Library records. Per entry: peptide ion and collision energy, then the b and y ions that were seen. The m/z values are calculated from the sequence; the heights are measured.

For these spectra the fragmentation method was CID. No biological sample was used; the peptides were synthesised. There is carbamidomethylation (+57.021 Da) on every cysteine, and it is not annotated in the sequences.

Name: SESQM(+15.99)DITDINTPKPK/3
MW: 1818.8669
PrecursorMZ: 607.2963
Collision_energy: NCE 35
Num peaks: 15
217.082 5 b2+
399.248 1 y7++
469.313 3 y4+
507.285 2 y9++
563.827 2 y10++
570.361 2 y5+
621.340 4 y11++
684.404 4 y6+
694.858 11 y12++
758.887 8 y13++
797.488 1 y7+
802.403 100 y14++
807.319 1 b7+
1013.563 1 y9+
1023.394 2 b9+

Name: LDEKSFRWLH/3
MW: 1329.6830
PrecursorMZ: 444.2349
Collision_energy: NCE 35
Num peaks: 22
156.077 14 y1+
228.124 2 y3++
229.118 16 b2+
243.632 2 b4++
269.161 2 y2+
287.148 2 b5++
358.161 3 b3+
379.708 2 y5++
423.224 17 y6++
438.732 2 b7++
455.240 2 y3+
486.256 5 b4+
487.272 24 y7++
531.772 5 b8++
551.793 59 y8++
573.288 33 b5+
588.314 20 b9++
609.307 100 y9++
611.341 2 y4+
758.410 3 y5+
845.442 4 y6+
1062.537 4 b8+

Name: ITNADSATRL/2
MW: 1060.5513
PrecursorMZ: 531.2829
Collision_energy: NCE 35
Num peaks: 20
215.139 22 b2+
288.203 9 y2+
329.182 8 b3+
331.677 1 y6++
389.251 16 y3+
400.219 31 b4+
424.217 13 y8++
460.288 16 y4+
465.736 98 b9++
474.741 22 y9++
515.246 18 b5+
547.320 34 y5+
602.278 6 b6+
662.347 68 y6+
673.315 4 b7+
733.384 29 y7+
774.363 3 b8+
847.427 100 y8+
930.464 5 b9+
948.474 14 y9+

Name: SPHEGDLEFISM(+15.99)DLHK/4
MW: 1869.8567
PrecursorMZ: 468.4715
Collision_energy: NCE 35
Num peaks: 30
185.092 1 b2+
284.172 1 y2+
312.125 8 b6++
322.151 2 b3+
330.163 1 y5++
336.172 12 y8+++
368.667 13 b7++
373.679 20 y6++
379.187 1 y9+++
397.256 3 y3+
416.881 7 y10+++
430.221 28 y7++
433.188 21 b8++
451.194 4 b4+
503.755 100 y8++
506.722 7 b9++
508.215 2 b5+
512.283 2 y4+
563.264 4 b10++
568.276 37 y9++
595.282 9 y15+++
606.780 2 b11++
623.242 9 b6+
624.818 9 y10++
659.318 2 y5+
682.332 2 y11++
736.326 11 b7+
737.811 4 b13++
746.350 10 y6+
865.369 6 b8+

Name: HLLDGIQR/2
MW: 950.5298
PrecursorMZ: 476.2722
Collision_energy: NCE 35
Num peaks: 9
175.119 3 y1+
251.150 50 b2+
303.178 1 y2+
364.234 4 b3+
588.310 20 y5+
649.367 2 b6+
701.394 100 y6+
777.425 3 b7+
814.478 25 y7+

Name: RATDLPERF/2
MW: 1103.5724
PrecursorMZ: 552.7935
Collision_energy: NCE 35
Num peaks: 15
166.086 2 y1+
322.187 14 y2+
329.193 1 b3+
388.701 1 y6++
392.203 4 b7++
444.220 100 b4+
470.254 23 b8++
548.283 2 y4+
557.304 4 b5+
661.367 87 y5+
776.394 1 y6+
783.400 13 b7+
877.441 2 y7+
939.501 1 b8+
948.479 3 y8+

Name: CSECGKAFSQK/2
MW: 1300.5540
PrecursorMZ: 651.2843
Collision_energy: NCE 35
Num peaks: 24
248.070 10 b2+
275.171 7 y2+
354.706 2 y6++
362.203 40 y3+
377.113 29 b3+
463.232 28 y8++
470.686 3 b8++
509.272 45 y4+
514.202 10 b9++
527.753 38 y9++
537.143 19 b4+
571.269 31 y10++
578.232 19 b10++
580.309 66 y5+
594.165 14 b5+
708.404 10 y6+
722.260 24 b6+
765.425 57 y7+
793.297 17 b7+
925.456 100 y8+
940.365 69 b8+
1027.397 28 b9+
1054.499 26 y9+
1155.456 29 b10+